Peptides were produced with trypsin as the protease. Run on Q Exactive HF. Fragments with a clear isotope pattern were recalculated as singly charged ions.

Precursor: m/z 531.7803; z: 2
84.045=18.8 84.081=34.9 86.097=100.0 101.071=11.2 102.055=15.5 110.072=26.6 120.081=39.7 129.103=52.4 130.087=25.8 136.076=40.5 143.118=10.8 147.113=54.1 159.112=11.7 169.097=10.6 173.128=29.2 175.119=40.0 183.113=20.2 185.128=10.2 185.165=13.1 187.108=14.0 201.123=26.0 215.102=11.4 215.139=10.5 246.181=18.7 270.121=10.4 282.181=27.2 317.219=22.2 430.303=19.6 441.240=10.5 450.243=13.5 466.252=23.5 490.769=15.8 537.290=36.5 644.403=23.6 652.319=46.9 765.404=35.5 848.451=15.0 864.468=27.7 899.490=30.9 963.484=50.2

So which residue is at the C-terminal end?
Lysine [K].

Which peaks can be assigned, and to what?
147.113 [y1]; 246.181 [y2]; 317.219 [y3]; 430.303 [y4]; 644.403 [y6]; 848.451 [y8]; 963.484 [y9]; 215.102 [b2]; 129.103 [y1-H2O]; 130.087 [y1-NH3]; 899.490 [y9-CH4SO]; 187.108 [a2]; 84.081 [imm. K-NH3]; 86.097 [imm. L/I]

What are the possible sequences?
VN[+0.9840]GM[+15.9949]DVLAVK
Confidence: near certain

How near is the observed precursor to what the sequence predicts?
The calculated m/z equals 531.7786; accordingly, the error equals +3.1 ppm.

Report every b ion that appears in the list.
b2.

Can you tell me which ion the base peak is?
The peak at m/z 86.097 is the ion imm. L/I, which here means the immonium ion of leucine or isoleucine.